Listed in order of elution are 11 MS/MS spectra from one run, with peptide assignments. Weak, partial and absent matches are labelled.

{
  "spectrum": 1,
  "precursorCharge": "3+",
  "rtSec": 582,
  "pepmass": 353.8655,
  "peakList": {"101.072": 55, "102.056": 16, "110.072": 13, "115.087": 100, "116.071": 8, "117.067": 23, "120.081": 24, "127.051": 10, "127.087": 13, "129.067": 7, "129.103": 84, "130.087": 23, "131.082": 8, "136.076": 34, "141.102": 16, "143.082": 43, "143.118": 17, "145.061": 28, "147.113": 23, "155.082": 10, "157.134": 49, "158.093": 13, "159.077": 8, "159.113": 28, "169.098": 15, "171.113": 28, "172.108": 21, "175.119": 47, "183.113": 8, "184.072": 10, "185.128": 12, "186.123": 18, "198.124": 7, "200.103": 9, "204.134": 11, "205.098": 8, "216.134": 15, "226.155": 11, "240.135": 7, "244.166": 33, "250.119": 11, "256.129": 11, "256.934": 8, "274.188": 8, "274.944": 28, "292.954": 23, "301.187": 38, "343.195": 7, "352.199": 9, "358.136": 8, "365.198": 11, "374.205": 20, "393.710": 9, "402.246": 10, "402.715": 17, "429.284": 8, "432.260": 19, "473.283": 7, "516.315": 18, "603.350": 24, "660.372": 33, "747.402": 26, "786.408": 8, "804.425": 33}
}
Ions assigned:
147.113 y1
244.166 y2
429.284 y3
516.315 y4
603.350 y5
660.372 y6
747.402 y7
374.205 y7++
804.425 y8
402.715 y8++
143.082 b2
129.103 y1-H2O
130.087 y1-NH3
226.155 y2-H2O
365.198 y7-H2O++
786.408 y8-H2O
393.710 y8-H2O++
115.087 a2
Hits:
- AALGSGSSK[+57.0215]PK - 0.75

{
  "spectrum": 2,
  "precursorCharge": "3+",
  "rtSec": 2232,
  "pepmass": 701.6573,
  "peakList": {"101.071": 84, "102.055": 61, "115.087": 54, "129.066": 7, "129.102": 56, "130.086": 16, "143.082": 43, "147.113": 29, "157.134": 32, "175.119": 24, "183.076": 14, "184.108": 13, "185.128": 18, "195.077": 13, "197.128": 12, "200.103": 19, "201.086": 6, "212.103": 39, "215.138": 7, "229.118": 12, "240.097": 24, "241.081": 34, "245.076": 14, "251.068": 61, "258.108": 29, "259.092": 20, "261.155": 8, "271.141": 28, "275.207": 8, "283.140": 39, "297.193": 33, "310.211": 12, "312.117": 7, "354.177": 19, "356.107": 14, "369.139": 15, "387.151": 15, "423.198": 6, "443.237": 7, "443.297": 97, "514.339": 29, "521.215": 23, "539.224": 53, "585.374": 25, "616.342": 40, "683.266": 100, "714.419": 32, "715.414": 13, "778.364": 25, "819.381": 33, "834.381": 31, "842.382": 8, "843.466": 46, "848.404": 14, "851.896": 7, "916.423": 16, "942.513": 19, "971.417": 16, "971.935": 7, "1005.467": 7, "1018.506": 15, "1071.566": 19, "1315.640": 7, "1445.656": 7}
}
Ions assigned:
147.113 y1
275.207 y2
443.297 y4
514.339 y5
585.374 y6
714.419 y7
843.466 y8
942.513 y9
1071.566 y10
1315.640 y12
143.082 b2
271.141 b3
129.102 y1-H2O
130.086 y1-NH3
778.364 y14-NH3++
842.382 y15-H2O++
971.417 y17-NH3++
115.087 a2
297.193 int PAK
369.139 int QEE-H2O
387.151 int QEE
101.071 Q immonium
102.055 E immonium
Hits:
- AAQEEQEDEEVEEAAPAKK via the M+2 peak - 0.85
- AAQEEQ[+0.9840]EDEEVEEAAPAKK via the M+1 peak - 0.10
A deamidated peptide is hard to tell from a heavier isotope of the unmodified one.
Formula: C86H137N23O38
Explained intensity: 47%
Residues the ladder does not order: E4-E7, D8-E9, P16-A17

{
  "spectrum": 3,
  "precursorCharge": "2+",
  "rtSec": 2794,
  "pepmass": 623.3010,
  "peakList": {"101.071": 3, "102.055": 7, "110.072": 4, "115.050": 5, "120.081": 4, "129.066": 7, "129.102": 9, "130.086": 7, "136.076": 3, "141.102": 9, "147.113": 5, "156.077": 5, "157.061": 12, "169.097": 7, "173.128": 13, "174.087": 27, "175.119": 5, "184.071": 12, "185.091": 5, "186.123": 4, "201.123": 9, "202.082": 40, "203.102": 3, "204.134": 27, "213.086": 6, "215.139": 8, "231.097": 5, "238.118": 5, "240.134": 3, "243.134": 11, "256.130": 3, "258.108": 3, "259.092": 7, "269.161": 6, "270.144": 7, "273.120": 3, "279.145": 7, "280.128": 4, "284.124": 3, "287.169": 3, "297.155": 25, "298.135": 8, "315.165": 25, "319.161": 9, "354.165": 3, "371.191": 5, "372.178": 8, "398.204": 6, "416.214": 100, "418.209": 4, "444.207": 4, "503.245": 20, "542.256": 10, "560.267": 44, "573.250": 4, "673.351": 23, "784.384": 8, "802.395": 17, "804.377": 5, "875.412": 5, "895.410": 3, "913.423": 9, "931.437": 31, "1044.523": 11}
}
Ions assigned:
147.113 y1
319.161 y2
416.214 y3
503.245 y4
560.267 y5
673.351 y6
802.395 y7
931.437 y8
1044.523 y9
202.082 b2
315.165 b3
444.207 b4
573.250 b5
129.102 y1-H2O
130.086 y1-NH3
398.204 y3-H2O
542.256 y5-H2O
784.384 y7-H2O
913.423 y8-H2O
184.071 b2-H2O
297.155 b3-H2O
174.087 a2
287.169 a3
173.128 int SI-CO
185.091 int SP
201.123 int SI
215.139 int IE-CO
231.097 int EE-CO
243.134 int IE
259.092 int EE
354.165 int IEE-H2O
372.178 int IEE
102.055 E immonium
Hits:
- NSIEELGSPD[+57.0215]K - 0.75

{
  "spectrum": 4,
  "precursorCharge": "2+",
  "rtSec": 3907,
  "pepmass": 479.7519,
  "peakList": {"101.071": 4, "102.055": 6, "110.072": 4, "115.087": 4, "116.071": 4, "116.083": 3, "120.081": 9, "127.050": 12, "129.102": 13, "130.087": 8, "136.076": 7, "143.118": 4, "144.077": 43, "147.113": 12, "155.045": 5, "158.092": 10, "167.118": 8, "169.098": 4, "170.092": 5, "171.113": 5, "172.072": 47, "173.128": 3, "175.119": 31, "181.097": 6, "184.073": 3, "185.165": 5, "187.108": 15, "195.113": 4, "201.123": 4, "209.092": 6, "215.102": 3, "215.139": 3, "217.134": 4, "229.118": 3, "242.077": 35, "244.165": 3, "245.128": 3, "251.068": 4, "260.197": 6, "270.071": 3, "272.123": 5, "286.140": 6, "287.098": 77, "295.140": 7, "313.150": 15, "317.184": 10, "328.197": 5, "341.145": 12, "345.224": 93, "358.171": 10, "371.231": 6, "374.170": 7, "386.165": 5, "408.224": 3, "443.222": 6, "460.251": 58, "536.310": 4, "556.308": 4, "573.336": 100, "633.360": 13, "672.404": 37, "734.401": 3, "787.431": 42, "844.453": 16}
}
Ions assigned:
175.119 y1
345.224 y3
460.251 y4
573.336 y5
672.404 y6
787.431 y7
844.453 y8
172.072 b2
287.098 b3
386.165 b4
158.092 y1-NH3
328.197 y3-NH3
443.222 y4-NH3
556.308 y5-NH3
144.077 a2
358.171 a4
143.118 int GL-CO
171.113 int GL
187.108 int DV-CO
201.123 int LD-CO
215.102 int DV
229.118 int LD
272.123 int GDV
286.140 int LDG
Hits:
- [+57.0215]-GGDVLDGLR - 0.85
Formula: C39H67N13O15
Explained intensity: 69%
Residues the ladder does not order: G7-L8

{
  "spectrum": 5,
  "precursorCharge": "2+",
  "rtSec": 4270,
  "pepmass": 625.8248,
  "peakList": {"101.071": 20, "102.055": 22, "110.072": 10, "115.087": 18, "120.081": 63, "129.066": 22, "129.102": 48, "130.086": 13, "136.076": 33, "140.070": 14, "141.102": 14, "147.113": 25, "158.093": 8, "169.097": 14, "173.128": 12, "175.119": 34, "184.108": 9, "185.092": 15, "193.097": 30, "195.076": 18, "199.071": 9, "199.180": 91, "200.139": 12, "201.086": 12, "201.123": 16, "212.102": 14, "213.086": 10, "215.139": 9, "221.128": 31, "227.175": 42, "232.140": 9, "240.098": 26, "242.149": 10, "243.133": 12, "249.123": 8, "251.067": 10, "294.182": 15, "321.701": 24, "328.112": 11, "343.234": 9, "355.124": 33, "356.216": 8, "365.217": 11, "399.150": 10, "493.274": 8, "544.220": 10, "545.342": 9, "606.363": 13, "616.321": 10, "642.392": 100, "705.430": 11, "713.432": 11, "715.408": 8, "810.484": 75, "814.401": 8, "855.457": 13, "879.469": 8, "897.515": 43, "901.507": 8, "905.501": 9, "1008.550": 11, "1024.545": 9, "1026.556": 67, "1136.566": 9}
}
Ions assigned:
147.113 y1
294.182 y2
365.217 y3
493.274 y4
606.363 y5
705.430 y6
905.501 y8
129.102 y1-H2O
130.086 y1-NH3
212.102 b2-H2O
213.086 b2-NH3
328.112 b3-NH3
399.150 b4-NH3
101.071 a1
616.321 p-H2O++
102.055 E immonium
120.081 F immonium
Hits:
- QTDAEVIQAFK via the M+1 peak - 0.98
Formula: C55H88N14O19
Explained intensity: 24%
Residues the ladder does not order: Q1-D3, A4-E5

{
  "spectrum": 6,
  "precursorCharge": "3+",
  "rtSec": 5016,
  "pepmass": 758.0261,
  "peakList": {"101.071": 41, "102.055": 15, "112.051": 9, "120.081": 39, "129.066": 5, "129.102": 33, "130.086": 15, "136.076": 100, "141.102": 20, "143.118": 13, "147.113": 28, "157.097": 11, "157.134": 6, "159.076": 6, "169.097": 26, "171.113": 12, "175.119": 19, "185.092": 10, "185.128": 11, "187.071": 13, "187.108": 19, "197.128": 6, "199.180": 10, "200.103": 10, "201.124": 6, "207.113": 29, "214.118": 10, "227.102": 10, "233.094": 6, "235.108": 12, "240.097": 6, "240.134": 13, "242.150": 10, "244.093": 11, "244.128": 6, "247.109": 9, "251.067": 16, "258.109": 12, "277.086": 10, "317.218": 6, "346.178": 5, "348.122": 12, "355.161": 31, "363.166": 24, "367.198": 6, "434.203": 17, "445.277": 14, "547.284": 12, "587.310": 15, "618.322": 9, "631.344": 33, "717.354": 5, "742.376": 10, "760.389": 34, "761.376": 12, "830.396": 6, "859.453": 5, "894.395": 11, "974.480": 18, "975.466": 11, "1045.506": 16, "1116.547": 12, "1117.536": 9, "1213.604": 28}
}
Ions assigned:
147.113 y1
317.218 y3
445.277 y5
631.344 y7
760.389 y8
859.453 y9
974.480 y10
1045.506 y11
1116.547 y12
1213.604 y13
235.108 b2
363.166 b3
434.203 b4
547.284 b5
618.322 b6
894.395 b8
129.102 y1-H2O
130.086 y1-NH3
742.376 y8-H2O
207.113 a2
129.066 int GA
141.102 int PA-CO
143.118 int AV-CO
157.134 int AL-CO
159.076 int AD-CO
169.097 int PA
171.113 int AV
185.128 int AL
187.071 int AD
200.103 int QA
240.134 int PAA
242.150 int AAV
244.093 int GEG
258.109 int AAD
277.086 int M[+15.9949]E
348.122 int AM[+15.9949]E
355.161 int PAAD
101.071 Q immonium
102.055 E immonium
136.076 Y immonium
Hits:
- AYQALAM[+15.9949]EYPAADVEGEGAAVK via the M+2 peak - 0.99
Formula: C99H152N24O35S
Explained intensity: 74%
Residues the ladder does not order: A1-Y2, M7-E8, G16-E17, G18-A19, A20-V21

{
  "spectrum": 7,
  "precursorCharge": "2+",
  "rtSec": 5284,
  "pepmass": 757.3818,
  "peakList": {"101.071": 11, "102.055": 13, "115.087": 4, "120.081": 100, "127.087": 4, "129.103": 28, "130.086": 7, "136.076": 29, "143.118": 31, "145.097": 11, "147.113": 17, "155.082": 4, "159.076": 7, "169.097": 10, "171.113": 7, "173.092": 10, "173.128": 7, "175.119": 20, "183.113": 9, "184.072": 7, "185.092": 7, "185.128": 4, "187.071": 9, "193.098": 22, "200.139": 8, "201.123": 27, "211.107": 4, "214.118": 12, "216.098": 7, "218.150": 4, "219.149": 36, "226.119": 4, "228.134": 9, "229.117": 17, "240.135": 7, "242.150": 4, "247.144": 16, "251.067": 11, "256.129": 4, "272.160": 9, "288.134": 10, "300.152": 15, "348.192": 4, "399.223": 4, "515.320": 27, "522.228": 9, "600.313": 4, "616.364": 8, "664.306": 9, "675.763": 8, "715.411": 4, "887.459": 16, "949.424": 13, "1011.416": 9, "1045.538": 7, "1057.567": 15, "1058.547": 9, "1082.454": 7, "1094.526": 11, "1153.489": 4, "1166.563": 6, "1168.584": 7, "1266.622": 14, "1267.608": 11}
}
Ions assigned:
147.113 y1
515.320 y5
616.364 y6
1266.622 y12
247.144 b2
348.192 b3
129.103 y1-H2O
130.086 y1-NH3
219.149 a2
256.129 int PTG
272.160 int VTA
120.081 F immonium
Hits:
- FVTADDTFTPTGLK via the M+1 peak - 0.90
Formula: C69H105N15O23
Explained intensity: 34%
Residues the ladder does not order: F1-V2, A4-F8, P10-L13

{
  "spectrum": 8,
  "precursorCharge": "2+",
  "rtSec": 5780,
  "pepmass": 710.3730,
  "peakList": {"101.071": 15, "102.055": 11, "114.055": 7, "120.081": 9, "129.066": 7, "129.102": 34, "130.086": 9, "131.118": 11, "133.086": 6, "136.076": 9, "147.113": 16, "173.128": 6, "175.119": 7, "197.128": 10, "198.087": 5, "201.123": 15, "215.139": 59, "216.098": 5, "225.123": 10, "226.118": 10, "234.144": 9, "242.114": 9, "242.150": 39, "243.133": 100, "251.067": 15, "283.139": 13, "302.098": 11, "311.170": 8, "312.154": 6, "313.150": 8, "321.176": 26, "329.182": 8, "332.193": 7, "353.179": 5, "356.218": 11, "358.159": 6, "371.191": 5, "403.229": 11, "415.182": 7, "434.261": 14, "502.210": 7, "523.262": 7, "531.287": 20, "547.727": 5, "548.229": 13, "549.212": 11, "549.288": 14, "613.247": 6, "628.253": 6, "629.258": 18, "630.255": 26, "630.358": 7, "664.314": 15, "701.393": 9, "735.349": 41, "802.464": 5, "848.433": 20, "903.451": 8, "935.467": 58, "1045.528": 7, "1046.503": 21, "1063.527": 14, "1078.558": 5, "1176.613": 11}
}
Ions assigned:
147.113 y1
234.144 y2
321.176 y3
434.261 y4
549.288 y5
664.314 y6
735.349 y7
848.433 y8
935.467 y9
1063.527 y10
1176.613 y11
243.133 b2
356.218 b3
129.102 y1-H2O
130.086 y1-NH3
1046.503 y10-NH3
523.262 y10-H2O++
225.123 b2-H2O
215.139 a2
173.128 int SI-CO
198.087 int QS-H2O
201.123 int SI
216.098 int QS
242.150 int IQ
302.098 int ADD
311.170 int IQS-H2O
329.182 int IQS
353.179 int EIQ-H2O
371.191 int EIQ
415.182 int IADD
101.071 Q immonium
102.055 E immonium
Hits:
- LEIQSIADDISSK via the M+1 peak - 0.99
Formula: C60H103N15O24
Explained intensity: 67%
Residues the ladder does not order: L1-E2

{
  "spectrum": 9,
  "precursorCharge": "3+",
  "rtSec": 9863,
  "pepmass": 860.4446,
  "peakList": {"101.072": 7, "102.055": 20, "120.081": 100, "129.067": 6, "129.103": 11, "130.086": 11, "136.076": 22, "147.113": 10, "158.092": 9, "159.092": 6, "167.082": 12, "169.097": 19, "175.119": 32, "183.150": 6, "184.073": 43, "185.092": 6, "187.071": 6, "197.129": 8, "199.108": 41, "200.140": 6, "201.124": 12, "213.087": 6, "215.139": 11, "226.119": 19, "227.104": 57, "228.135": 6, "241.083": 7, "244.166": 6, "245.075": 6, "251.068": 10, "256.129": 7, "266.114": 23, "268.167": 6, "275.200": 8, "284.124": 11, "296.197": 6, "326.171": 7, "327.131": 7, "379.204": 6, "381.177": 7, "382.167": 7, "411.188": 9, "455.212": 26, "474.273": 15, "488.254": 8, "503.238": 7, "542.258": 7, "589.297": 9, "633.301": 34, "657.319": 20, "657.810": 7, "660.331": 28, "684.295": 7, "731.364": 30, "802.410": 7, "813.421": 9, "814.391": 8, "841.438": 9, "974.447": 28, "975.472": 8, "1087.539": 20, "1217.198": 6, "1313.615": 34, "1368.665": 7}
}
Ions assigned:
175.119 y1
474.273 y4
589.297 y5
660.331 y6
731.364 y7
802.410 y8
974.447 y10
1087.539 y11
1313.615 y13
657.319 y13++
215.139 b2
158.092 y1-NH3
197.129 b2-H2O
296.197 b3-H2O
455.212 int PELD
102.055 E immonium
120.081 F immonium
Hits:
- LTVTFTEVNLFPELDGAAADALDR via the M+1 peak - 0.85
Formula: C115H180N28O39
Explained intensity: 42%
Residues the ladder does not order: L1-T2, V3-F11, P12-E13, D15-G16, A21-D23

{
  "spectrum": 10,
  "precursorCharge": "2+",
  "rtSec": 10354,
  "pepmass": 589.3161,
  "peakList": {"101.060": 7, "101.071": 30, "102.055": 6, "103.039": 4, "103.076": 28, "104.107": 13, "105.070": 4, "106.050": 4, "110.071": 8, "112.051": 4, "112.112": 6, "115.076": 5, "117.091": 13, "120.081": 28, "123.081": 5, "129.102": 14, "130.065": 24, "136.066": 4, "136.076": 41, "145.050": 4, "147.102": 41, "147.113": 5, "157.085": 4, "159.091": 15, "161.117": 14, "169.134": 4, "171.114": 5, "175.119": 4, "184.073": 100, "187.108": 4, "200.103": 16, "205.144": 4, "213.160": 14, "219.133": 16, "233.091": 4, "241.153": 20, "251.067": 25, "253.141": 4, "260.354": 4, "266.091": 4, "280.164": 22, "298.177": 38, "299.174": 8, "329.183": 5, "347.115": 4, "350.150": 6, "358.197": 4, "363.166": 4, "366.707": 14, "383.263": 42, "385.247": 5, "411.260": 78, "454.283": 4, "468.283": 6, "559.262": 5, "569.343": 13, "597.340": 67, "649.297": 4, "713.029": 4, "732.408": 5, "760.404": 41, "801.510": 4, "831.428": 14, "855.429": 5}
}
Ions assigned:
106.050 y1
219.133 y2
241.153 b2
298.177 b3
411.260 b4
597.340 b5
760.404 b6
329.183 y3-H2O
280.164 b3-H2O
112.112 a1
213.160 a2
383.263 a4
569.343 a5
732.408 a6
363.166 int YAQ
101.071 Q immonium
136.076 Y immonium
159.091 W immonium
Hits:
- [+26.0157]-ITGLWYAQLS - 0.90
Explained intensity: 48%
Residues the ladder does not order: I1-T2, A7-Q8

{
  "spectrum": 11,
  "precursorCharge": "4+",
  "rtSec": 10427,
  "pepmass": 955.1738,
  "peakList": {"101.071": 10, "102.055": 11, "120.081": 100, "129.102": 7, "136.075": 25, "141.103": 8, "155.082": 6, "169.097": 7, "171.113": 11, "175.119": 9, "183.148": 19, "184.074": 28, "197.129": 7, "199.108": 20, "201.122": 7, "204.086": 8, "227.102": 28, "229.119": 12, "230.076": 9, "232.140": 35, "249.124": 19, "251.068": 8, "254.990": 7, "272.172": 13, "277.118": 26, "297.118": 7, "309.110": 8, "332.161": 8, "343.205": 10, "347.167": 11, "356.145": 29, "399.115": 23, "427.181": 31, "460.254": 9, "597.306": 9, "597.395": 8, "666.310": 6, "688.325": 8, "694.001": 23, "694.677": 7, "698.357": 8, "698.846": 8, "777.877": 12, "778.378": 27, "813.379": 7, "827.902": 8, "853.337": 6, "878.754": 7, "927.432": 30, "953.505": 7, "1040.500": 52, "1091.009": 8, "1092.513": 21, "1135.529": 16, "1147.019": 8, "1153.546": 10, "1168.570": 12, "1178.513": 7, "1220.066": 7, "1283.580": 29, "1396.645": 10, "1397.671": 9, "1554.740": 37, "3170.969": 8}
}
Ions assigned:
175.119 y1
232.140 y2
347.167 y3
460.254 y4
597.306 y5
698.357 y6
813.379 y7
927.432 y8
1040.500 y9
1168.570 y10
1283.580 y11
698.846 y12++
1554.740 y14
777.877 y14++
694.001 y19+++
1091.009 y20++
230.076 b2
1147.019 y21-NH3++
1220.066 y22-H2O++
171.113 int AV
199.108 int TP
201.122 int VE-CO
227.102 int PE
229.119 int VE
249.124 int EF-CO
277.118 int EF
356.145 int PEE
427.181 int PEEA
101.071 Q immonium
102.055 E immonium
120.081 F immonium
778.378 y14++ M+1
Hits:
- DNSGDSM[+15.9949]GFGFVEFETPEEAVSAIDQLNDTHLDGR via the M+2 peak - 0.90
Formula: C161H239N43O63S
Explained intensity: 66%
Residues the ladder does not order: D1-N2, S3-E15, P17-V21, S22-A23

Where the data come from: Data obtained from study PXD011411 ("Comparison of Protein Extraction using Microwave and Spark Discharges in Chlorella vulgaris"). The origin of the sample is Chlorella vulgaris. Cleavage enzyme: trypsin. The mass spectrometer used was Q Exactive, with HCD as the fragmentation method.